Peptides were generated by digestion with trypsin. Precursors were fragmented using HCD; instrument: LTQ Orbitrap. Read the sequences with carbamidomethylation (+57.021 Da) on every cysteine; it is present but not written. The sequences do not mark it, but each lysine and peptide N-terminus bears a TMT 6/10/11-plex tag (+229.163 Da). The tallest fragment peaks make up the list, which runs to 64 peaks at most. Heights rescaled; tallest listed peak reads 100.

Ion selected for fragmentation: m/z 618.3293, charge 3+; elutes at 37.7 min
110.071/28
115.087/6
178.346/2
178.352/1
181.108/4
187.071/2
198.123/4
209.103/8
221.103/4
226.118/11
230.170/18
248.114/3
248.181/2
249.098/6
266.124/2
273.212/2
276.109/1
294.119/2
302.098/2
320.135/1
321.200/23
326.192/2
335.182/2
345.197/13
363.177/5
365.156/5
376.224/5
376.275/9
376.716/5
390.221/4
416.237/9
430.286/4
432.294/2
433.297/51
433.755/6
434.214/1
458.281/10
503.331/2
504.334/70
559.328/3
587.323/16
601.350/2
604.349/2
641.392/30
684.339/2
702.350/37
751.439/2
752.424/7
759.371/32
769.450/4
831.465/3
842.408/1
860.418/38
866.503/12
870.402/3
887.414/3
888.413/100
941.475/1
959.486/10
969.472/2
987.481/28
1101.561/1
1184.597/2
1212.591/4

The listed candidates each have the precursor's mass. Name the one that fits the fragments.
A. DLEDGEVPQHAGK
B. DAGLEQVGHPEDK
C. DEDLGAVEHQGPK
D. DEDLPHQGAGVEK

Answer: A (DLEDGEVPQHAGK).

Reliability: firm
Fragment annotation: 888.413 b6, 504.334 y3, 433.297 y2, 860.418 a6, 702.350 b4, 759.371 b5, 641.392 y4, 987.481 b7, 110.071 Imm-H, 321.200 y4++, 230.170 intact tag, 587.323 b3, 345.197 b1, 866.503 y6, 226.118 internal PQ, 458.281 b2, 959.486 a7, 376.275 y1, 209.103 internal HA, 752.424 y5-NH3, 433.755 y6++, 363.177 internal PQH, 376.716 y5-NH3++, 198.123 internal PQ-CO, 1212.591 b9, 769.450 y5, 181.108 internal HA-CO, 430.286 a2, 559.328 a3, 870.402 b6-H2O, 187.071 internal GE, 684.339 b4-H2O, 1184.597 a9, 969.472 b7-H2O, 302.098 internal EDG, 266.124 internal QH, 434.214 internal PQHA